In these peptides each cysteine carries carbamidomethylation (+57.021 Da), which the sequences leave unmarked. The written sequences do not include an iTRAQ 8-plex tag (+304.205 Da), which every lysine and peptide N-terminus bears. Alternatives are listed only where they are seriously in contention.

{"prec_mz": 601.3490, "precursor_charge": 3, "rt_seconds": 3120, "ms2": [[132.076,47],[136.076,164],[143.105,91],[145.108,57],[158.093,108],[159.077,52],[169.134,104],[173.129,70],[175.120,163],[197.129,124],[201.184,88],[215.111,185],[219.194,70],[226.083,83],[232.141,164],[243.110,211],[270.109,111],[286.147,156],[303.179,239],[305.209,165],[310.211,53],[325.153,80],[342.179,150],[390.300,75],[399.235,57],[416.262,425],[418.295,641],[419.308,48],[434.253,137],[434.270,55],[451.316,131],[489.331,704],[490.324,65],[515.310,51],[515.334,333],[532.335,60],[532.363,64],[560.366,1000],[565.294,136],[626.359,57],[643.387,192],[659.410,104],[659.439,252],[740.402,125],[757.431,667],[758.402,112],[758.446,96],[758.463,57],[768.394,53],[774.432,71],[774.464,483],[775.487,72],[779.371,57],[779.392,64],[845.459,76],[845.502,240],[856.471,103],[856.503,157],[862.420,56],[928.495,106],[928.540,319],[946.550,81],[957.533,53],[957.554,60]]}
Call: LAAVDATVNQVLAGR
Chance of being right: 0.99
Also possible: none
Modifications: only the fixed ones; Chemical formula: C71[13C]7H136N23[15N]O24; Monoisotopic mass: 1801.0365 Da; Precursor error: -6.3 ppm; Cleavages seen: 14 of 14; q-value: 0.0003; Protein: Protein disulfide-isomerase A6 (PDIA6, A0ABI7X3W3); Observed mass: 1801.025 Da; Stretches of unproven order: none
Peak assignments:
ion	m/z
y1	175.120
y2	232.141
y3	303.179
y4	416.262
y5	515.334
y6	643.387
y7	757.431
y8	856.503
y9	957.554
b1	418.295
b2	489.331
b3	560.366
b4	659.439
b5	774.464
b6	845.502
b7	946.550
y1-NH3	158.093
y2-NH3	215.111
y3-NH3	286.147
y4-NH3	399.235
y6-NH3	626.359
y7-NH3	740.402
b7-H2O	928.540
a1	390.300
internal NQ	243.110
internal VNQ	342.179

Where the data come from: Organism(s): Felis catus. Sample details: time: 7 days post-infection. Proteolytic enzyme: trypsin. Mass spectrometer: TripleTOF 5600.